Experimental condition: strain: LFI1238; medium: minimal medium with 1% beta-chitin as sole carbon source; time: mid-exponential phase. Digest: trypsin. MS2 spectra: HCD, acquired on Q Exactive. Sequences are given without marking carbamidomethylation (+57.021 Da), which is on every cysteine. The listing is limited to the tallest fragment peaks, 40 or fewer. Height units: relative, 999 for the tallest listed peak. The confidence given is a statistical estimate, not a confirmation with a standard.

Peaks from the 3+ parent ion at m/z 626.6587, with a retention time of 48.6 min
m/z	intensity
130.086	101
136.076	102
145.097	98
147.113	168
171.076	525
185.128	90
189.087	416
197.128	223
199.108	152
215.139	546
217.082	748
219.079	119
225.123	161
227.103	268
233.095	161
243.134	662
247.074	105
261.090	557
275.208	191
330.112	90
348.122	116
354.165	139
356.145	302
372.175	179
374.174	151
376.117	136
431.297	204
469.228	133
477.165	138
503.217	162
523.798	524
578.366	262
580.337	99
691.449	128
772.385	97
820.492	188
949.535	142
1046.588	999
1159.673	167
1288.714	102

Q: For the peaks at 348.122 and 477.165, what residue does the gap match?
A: Gap of 129.043 observed, consistent with residue mass 129.043 for glutamate (E).

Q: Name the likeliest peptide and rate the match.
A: TDMEIELPEEIFGVKK
Chance of being right: 0.99
Other contenders: n/a

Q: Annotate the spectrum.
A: 130.09 y1-NH3 | 147.11 y1 | 189.09 a2 | 199.11 internal-PE-CO | 215.14 internal-EI-CO | 217.08 b2 | 219.08 internal-DM-CO | 225.12 internal-EI-H2O | 227.10 internal-PE | 233.10 internal-ME-CO | 243.13 internal-EI | 247.07 internal-DM | 261.09 internal-ME | 275.21 y2 | 330.11 b3-H2O | 348.12 b3 | 354.17 internal-EIE-H2O | 356.15 internal-PEE | 372.18 internal-EIE | 374.17 internal-MEI | 376.12 internal-DME | 431.30 y4 | 469.23 internal-ELPE | 477.17 b4 | 503.22 internal-MEIE | 523.80 y9²⁺ | 578.37 y5 | 580.34 y10²⁺ | 691.45 y6 | 820.49 y7 | 949.54 y8 | 1046.59 y9 | 1159.67 y10 | 1288.71 y11

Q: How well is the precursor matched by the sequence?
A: Theoretical m/z 626.6570; mass error +2.7 ppm.

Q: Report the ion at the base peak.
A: m/z 1046.588 represents y9, namely the last 9 residues (PEEIFGVKK), charge 1+.

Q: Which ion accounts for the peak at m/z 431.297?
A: Peak m/z 431.297 -> y4: the last 4 residues (GVKK), charge 1+.

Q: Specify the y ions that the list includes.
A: y1, y2, y4, y5, y6, y7, y8, y9, y10 and y11.